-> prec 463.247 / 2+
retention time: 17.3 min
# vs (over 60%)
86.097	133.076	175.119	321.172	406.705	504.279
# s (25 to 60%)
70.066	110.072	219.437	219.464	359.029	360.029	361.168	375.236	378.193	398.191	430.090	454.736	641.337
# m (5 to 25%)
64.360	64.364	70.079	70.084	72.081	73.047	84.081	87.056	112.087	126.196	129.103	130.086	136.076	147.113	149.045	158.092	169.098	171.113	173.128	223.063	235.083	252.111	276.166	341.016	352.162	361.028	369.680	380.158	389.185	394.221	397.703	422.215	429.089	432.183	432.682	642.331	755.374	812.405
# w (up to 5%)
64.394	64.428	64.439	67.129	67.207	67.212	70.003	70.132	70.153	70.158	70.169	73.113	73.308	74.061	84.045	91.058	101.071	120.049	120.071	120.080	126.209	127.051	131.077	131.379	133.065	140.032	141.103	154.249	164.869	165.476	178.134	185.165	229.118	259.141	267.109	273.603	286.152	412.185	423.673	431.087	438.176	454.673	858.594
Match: LGNHEVTR
Confidence: 0.99
Next best: n/a
Monoisotopic mass: 924.4777 Da
Bond coverage: 7 of 7
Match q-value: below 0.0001
Order not shown by the fragments: none
Identified fragments: 72.081 = imm V, 74.061 = imm T, 84.045 = imm E-H2O, 86.097 = imm L/I, 87.056 = imm N, 110.072 = imm H, 112.087 = imm R-NH3, 158.092 = y1-NH3, 171.113 = b2, 175.119 = y1, 229.118 = internal-EV, 252.111 = internal-NH, 259.141 = y2-NH3, 267.109 = internal-HE, 276.166 = y2, 321.172 = y5^2, 369.680 = y6-NH3^2, 375.236 = y3, 378.193 = y6^2, 394.221 = a4, 397.703 = y7-H2O^2, 398.191 = y7-NH3^2, 406.705 = y7^2, 422.215 = b4, 438.176 = internal-GNHE, 454.736 = prec-NH3^2, 504.279 = y4, 641.337 = y5, 755.374 = y6, 812.405 = y7

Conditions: Organism of origin: Drosophila melanogaster. Experimental condition: material: flight muscle. Peptides were generated by digestion with trypsin. Precursors were fragmented using HCD; instrument: Q Exactive HF.